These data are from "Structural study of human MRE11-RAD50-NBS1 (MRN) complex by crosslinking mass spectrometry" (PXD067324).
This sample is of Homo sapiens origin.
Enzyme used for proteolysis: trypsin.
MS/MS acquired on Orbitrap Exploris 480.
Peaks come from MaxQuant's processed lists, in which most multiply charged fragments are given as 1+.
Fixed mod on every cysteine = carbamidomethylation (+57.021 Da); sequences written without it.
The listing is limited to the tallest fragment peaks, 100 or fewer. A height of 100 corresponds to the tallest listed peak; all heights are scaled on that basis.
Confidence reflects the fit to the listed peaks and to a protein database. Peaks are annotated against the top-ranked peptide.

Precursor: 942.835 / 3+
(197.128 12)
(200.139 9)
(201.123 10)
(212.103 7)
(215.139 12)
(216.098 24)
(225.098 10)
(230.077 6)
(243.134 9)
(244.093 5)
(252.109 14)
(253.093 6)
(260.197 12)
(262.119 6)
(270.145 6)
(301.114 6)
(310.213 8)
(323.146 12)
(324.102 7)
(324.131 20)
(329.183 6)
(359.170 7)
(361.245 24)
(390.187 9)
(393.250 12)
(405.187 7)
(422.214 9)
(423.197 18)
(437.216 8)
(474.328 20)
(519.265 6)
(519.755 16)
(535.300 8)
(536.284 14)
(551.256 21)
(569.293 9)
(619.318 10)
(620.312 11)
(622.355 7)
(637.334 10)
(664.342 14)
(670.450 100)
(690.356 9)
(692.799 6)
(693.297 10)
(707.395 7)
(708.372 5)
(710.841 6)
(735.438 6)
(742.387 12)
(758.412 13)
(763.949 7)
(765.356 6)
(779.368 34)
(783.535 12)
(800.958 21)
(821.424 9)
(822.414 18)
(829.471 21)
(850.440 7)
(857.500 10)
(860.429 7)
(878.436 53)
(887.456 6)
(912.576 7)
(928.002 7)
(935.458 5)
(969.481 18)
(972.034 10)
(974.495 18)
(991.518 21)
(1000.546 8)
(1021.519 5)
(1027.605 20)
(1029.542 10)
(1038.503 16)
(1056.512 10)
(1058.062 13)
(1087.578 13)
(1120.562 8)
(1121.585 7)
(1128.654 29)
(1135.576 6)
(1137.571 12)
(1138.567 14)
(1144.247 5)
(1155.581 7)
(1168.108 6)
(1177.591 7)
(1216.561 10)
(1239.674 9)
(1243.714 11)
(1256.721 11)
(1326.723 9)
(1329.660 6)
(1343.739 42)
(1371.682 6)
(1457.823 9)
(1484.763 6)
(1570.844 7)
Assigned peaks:
ion	m/z
internal-PV	197.128
internal-VT	201.123
b4 2+	212.103
internal-LT	215.139
internal-TN	216.098
a2	225.098
internal-EI	243.134
b2	253.093
y2	260.197
internal-NF	262.119
internal-IPV	310.213
b3	324.131
internal-TNL	329.183
y3	361.245
b4-H2O	405.187
b4	423.197
y4	474.328
b10-H2O 2+	519.755
b5	536.284
b11-H2O 2+	569.293
b6-H2O	619.318
b6	637.334
y6	670.450
b7-H2O	690.356
b7	708.372
b14 2+	742.387
y7	783.535
b8	822.414
y8	912.576
b9	969.481
y9	1027.605
b10-H2O	1038.503
b10	1056.512
y10	1128.654
b11-H2O	1137.571
b11-H2O isotope	1138.567
b11	1155.581
y11-NH3	1239.674
y11	1256.721
y12-NH3	1326.723
y12	1343.739
Best candidate: N[Deamidated]HAVLTANFSVTNLSQTDEIPVLTLK
Estimated probability: 0.95
Modified residues: deamidation on N1
Molecular formula: C125H204N32O42
Matched intensity: 51%
Bond coverage: 20 of 25
From protein: Nibrin (NBN, O60934)
Residues: 44-69
Precursor neutral mass: 2825.483 Da
Residues whose order the peaks leave open: N1-H2, T12-L14, P21-V22, L25-K26